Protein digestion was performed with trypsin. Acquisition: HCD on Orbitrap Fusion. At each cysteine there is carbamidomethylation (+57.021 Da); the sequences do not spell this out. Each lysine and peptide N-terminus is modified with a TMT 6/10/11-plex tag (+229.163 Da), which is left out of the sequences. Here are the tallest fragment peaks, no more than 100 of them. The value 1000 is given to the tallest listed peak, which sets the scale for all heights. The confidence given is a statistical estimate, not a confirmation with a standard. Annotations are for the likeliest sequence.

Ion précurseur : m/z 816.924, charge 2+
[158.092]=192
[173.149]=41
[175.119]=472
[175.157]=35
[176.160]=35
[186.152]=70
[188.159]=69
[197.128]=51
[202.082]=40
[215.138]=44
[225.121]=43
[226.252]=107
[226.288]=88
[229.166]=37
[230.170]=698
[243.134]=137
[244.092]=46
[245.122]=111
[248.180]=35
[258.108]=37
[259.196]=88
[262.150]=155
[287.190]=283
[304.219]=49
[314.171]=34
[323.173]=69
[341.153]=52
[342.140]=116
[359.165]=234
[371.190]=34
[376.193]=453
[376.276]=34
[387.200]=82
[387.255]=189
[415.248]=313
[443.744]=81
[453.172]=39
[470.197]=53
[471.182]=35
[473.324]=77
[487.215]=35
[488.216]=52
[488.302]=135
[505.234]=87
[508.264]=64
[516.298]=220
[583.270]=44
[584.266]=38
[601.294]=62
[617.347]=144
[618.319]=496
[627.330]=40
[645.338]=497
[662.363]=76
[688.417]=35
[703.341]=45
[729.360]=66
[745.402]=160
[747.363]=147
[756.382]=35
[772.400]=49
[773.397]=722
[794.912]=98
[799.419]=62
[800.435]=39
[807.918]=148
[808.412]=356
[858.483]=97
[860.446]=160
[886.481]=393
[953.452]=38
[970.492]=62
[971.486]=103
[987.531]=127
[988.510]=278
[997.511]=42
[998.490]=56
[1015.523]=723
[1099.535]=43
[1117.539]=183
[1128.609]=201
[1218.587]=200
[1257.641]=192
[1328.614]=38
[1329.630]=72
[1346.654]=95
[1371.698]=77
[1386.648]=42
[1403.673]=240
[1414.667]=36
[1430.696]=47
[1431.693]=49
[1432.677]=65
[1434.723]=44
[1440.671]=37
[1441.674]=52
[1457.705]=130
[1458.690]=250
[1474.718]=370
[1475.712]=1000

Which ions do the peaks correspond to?
175.119: y1
262.150: y2
376.193: y3
505.234: y4
618.319: y5
747.363: y6
860.446: y7
988.510: y8
1117.539: y9
1218.587: y10
1346.654: y11
287.190: b1
415.248: b2
516.298: b3
645.338: b4
773.397: b5
886.481: b6
1015.523: b7
1128.609: b8
1257.641: b9
1371.698: b10
158.092: y1-NH3
245.122: y2-NH3
359.165: y3-NH3
601.294: y5-NH3
729.360: y6-H2O
970.492: y8-H2O
971.486: y8-NH3
1099.535: y9-H2O
1329.630: y11-NH3
627.330: b4-H2O
997.511: b7-H2O
998.490: b7-NH3
259.196: a1
387.255: a2
488.302: a3
617.347: a4
745.402: a5
858.483: a6
987.531: a7
807.918: prec-H2O^2
808.412: prec-NH3^2
202.082: NS internal
215.138: LE-CO internal
225.121: LE-H2O internal
243.134: LE internal
244.092: EN internal
258.108: EQ internal
371.190: EQL internal
487.215: QTEQ internal
230.170: tag ion

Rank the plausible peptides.
GQTEQLELENSR (99%)